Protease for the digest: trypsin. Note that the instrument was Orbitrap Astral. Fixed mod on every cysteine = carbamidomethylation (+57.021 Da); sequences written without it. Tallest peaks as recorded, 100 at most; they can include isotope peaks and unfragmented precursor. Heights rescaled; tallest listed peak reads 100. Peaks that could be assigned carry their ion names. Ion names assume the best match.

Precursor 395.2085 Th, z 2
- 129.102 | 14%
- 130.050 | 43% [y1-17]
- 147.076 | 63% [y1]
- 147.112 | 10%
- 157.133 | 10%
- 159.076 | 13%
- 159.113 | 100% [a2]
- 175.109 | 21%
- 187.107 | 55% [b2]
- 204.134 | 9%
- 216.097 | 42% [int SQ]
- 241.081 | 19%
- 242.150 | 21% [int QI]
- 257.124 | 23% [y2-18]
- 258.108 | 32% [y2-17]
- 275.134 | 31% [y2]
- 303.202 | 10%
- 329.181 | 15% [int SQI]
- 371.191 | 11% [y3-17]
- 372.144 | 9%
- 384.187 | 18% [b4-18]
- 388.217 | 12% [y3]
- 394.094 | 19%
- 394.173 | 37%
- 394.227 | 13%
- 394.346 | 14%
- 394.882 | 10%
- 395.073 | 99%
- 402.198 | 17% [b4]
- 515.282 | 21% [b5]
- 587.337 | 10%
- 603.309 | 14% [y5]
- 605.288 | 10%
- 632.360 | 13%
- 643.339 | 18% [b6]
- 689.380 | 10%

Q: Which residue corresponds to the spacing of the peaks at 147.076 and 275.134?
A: The residue mass of glutamine (Q) is 128.059, which matches the gap of 128.058.

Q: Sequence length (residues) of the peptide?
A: It contains 7 residues.

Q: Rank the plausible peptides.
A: SVSQIQQ (95%)

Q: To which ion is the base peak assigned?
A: m/z 159.113 = a2; the first 2 residues (SV), charge 1+, minus CO.

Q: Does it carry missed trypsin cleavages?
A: Missed cleavages: none.

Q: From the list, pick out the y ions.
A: y1, y2, y3 and y5.